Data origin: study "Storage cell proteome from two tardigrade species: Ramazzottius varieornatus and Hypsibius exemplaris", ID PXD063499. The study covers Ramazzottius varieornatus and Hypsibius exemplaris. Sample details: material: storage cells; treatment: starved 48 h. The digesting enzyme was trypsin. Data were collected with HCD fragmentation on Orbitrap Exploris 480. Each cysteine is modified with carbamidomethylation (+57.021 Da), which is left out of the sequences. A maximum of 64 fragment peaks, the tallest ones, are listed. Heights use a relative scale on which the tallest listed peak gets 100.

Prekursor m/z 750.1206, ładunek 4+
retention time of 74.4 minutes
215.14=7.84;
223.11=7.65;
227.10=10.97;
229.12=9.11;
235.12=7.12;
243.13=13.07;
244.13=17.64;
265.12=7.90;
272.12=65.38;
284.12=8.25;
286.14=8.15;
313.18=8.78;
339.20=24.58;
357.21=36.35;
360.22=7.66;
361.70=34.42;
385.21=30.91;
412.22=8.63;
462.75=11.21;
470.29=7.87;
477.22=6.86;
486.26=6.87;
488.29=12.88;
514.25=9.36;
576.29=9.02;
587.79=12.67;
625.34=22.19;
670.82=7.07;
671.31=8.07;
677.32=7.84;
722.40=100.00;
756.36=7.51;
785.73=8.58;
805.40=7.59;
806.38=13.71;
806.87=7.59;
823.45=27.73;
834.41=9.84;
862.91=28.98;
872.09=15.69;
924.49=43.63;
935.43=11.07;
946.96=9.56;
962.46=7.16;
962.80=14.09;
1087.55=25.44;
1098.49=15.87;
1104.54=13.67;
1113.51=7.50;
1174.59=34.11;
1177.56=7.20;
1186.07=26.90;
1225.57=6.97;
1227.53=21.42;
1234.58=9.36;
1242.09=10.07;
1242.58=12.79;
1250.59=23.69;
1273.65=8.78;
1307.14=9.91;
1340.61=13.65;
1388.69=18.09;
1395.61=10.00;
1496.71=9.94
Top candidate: IN[+0.9840]GVIEYSADRQYVDVSYTTPHQNVK - 98%
PTMs: deamidation on N2 | Chemical formula: C132H201N35O45 | Calculated monoisotopic mass: 2996.4516 Da | Precursor error: +0.6 ppm | Explained intensity: 69% | Bond coverage: 16 of 25 | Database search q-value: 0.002 | Source protein: Vitellogenin (RvY_01073-1, A0A1D1UL42) | Organism: Ramazzottius varieornatus | Neutral mass: 2996.453 Da | Order not fixed by the main ion series: I1-N2, S8-V14, N24-K26
Assignments: 215.14 = int. IE-CO | 229.12 = b2 | 235.12 = int. PH | 243.13 = int. IE | 265.12 = int. YT | 272.12 = int. N[+0.9840]GV | 286.14 = b3 | 313.18 = y5^2 | 357.21 = a4 | 360.22 = y3 | 361.70 = y6^2 | 385.21 = b4 | 412.22 = y7^2 | 462.75 = y8^2 | 477.22 = int. PHQN | 488.29 = y4 | 576.29 = int. PHQNV | 587.79 = y10^2 | 625.34 = y5 | 722.40 = y6 | 805.40 = b14^2 | 823.45 = y7 | 862.91 = b15^2 | 924.49 = y8 | 946.96 = b17-H2O^2 | 1087.55 = y9 | 1104.54 = y19^2 | 1174.59 = y10 | 1177.56 = y20-NH3^2 | 1186.07 = y20^2 | 1242.09 = y21-NH3^2 | 1250.59 = y21^2 | 1273.65 = y11 | 1307.14 = y22^2 | 1388.69 = y12